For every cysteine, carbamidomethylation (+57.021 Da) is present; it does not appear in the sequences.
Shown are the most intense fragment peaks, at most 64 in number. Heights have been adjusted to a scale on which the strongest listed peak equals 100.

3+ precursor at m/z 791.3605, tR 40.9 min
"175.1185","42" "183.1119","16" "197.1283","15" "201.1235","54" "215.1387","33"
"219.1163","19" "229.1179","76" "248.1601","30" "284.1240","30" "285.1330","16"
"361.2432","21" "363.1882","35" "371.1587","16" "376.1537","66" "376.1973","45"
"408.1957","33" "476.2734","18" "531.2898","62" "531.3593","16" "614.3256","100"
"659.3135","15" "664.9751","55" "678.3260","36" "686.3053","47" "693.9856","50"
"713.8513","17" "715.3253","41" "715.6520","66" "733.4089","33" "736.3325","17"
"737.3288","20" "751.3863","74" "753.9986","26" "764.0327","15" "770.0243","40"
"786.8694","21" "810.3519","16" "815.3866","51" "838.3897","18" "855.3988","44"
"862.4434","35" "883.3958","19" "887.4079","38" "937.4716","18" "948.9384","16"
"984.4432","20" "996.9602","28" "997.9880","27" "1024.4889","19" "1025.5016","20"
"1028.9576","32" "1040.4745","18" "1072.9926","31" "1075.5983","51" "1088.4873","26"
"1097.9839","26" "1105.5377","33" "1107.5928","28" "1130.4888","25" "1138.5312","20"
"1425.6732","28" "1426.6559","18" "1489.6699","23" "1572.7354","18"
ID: IDSPADHFTWNSWHM[+15.9949]GGLER 99%
Modified residues: oxidation on M15
Elemental formula: C105H146N30O32S
Theoretical neutral mass: 2371.0440 Da
Error: +6.6 ppm
Share of listed intensity explained: 50%
Backbone bonds with an ion: 12 of 19
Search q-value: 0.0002
Taxon: Anaerostipes caccae
Measured neutral mass: 2371.060 Da
Stretches of unproven order: I1-D2, P4-D6, W10-N11, G16-E19
What each peak is: [(175.1185, "y1"), (201.1235, "a2"), (229.1179, "b2"), (284.1240, "internal-PAD"), (371.1587, "internal-DSPA"), (376.1973, "y7-CH4SO++"), (408.1957, "y7++"), (531.2898, "y5"), (614.3256, "y6-CH4SO"), (678.3260, "y6"), (686.3053, "b12++"), (736.3325, "b7"), (751.3863, "y7-CH4SO"), (770.0243, "p-CH4SO+++"), (810.3519, "y13-NH3++"), (815.3866, "y7"), (855.3988, "a8"), (883.3958, "b8"), (887.4079, "y14++"), (937.4716, "y8-CH4SO"), (984.4432, "b9"), (996.9602, "y17-CH4SO++"), (1028.9576, "y17++"), (1088.4873, "y9"), (1425.6732, "y12-CH4SO"), (1489.6699, "y12"), (1572.7354, "y13-CH4SO")]

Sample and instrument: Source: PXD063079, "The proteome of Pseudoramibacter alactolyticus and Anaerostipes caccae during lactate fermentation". Species listed for the study: Anaerostipes caccae and Pseudoramibacter alactolyticus. Digestion enzyme: trypsin. Acquisition: HCD on Q Exactive.